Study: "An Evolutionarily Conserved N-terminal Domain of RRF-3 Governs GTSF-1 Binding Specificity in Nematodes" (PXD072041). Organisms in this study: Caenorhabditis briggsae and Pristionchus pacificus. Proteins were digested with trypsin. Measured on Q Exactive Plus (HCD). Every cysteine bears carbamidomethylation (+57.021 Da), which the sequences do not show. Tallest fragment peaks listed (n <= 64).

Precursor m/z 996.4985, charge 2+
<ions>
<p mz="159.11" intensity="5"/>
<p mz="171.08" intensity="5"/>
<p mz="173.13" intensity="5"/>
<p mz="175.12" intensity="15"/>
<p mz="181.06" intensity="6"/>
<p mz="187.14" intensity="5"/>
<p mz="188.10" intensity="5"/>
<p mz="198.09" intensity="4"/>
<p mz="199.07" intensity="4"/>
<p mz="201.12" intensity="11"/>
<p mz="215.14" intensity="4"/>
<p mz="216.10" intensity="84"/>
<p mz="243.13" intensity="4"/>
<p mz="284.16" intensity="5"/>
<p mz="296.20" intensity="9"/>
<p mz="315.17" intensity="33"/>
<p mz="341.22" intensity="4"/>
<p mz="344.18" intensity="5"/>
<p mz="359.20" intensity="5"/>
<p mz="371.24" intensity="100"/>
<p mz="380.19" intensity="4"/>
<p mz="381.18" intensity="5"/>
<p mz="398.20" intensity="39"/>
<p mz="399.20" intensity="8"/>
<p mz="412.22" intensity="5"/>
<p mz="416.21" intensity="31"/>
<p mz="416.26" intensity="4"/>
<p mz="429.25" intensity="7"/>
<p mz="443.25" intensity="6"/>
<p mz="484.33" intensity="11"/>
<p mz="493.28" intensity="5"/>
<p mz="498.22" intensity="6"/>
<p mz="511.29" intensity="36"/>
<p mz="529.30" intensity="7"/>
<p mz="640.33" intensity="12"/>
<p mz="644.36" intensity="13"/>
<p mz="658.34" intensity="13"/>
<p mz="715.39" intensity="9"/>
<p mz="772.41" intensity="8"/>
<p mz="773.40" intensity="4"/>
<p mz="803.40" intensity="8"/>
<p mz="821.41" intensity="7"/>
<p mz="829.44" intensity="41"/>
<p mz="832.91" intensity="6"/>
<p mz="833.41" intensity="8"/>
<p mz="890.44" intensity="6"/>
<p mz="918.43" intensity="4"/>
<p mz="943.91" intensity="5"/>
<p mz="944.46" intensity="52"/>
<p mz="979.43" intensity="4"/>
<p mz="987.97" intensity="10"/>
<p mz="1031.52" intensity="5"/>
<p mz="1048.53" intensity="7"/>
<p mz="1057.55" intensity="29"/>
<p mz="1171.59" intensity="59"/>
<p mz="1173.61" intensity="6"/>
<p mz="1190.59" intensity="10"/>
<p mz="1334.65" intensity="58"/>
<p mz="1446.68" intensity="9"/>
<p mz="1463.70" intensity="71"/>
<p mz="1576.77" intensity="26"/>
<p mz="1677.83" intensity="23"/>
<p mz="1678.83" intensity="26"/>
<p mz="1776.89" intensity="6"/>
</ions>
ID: SQVTIEYNLDGGACIPVR
Confidence: near certain, 99%
Also possible: n/a
Mods: only the fixed ones
Theoretical neutral mass: 1990.9782 Da
Mass error: +2.1 ppm
Intensity explained: 86%
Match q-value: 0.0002
Protein match: S-adenosylmethionine synthase (WBGene00092819, A0A2A6BEC4)
Protein positions: 170-187
Taxon: Pristionchus pacificus
Neutral mass: 1990.982 Da
Stretches of unproven order: S1-Q2, P16-V17
Identified fragments:
- 175.12: y1
- 371.24: y3
- 484.33: y4
- 644.36: y5
- 715.39: y6
- 772.41: y7
- 829.44: y8
- 944.46: y9
- 1057.55: y10
- 1171.59: y11
- 1334.65: y12
- 1463.70: y13
- 1576.77: y14
- 1677.83: y15
- 1776.89: y16
- 216.10: b2
- 315.17: b3
- 416.21: b4
- 529.30: b5
- 658.34: b6
- 821.41: b7
- 1048.53: b9
- 1446.68: y13-17
- 198.09: b2-18
- 199.07: b2-17
- 398.20: b4-18
- 511.29: b5-18
- 640.33: b6-18
- 803.40: b7-18
- 918.43: b8-17
- 188.10: a2
- 173.13: VT-28 internal
- 187.14: TI-28 internal
- 201.12: VT internal
- 215.14: TI internal
- 243.13: IE internal
- 344.18: TIE internal
- 443.25: VTIE internal
- 1678.83: y15 iso1